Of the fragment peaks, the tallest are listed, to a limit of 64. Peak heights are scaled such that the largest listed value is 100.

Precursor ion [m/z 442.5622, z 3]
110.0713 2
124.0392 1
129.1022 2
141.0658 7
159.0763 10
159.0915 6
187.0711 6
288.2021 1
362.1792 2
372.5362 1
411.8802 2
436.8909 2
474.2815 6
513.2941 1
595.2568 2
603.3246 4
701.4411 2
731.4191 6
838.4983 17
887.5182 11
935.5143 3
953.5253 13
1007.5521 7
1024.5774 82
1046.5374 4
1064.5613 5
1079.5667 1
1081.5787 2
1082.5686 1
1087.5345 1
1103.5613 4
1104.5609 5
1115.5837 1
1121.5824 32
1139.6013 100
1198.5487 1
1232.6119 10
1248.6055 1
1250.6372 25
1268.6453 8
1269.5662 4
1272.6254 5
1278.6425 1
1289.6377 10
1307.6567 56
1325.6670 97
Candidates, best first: {"GEDHRKELRW": "firm, 99%"}
Calculated monoisotopic mass: 1324.6636 Da | Error: +0.9 ppm | Cleavages seen: 8 of 9 | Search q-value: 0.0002
Assigned peaks: 110.0713 (immonium H), 159.0763 (a2), 159.0915 (immonium W), 187.0711 (b2), 362.1792 (b6++), 474.2815 (y3), 595.2568 (b5), 603.3246 (y4), 731.4191 (y5), 887.5182 (y6), 1007.5521 (y7-NH3), 1024.5774 (y7), 1103.5613 (b9-H2O), 1104.5609 (b9-NH3), 1121.5824 (b9), 1139.6013 (y8), 1250.6372 (y9-H2O), 1268.6453 (y9), 1325.6670 (parent)

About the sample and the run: Species sampled: Homo sapiens. Sample conditions: strain: C8166; material: T cell line cells; treatment: uninfected; extract: HLA class I-bound peptides (W6/32 immunoprecipitation). Measurement was carried out with no protease digestion. What were the spectra measured on? Orbitrap Fusion Lumos.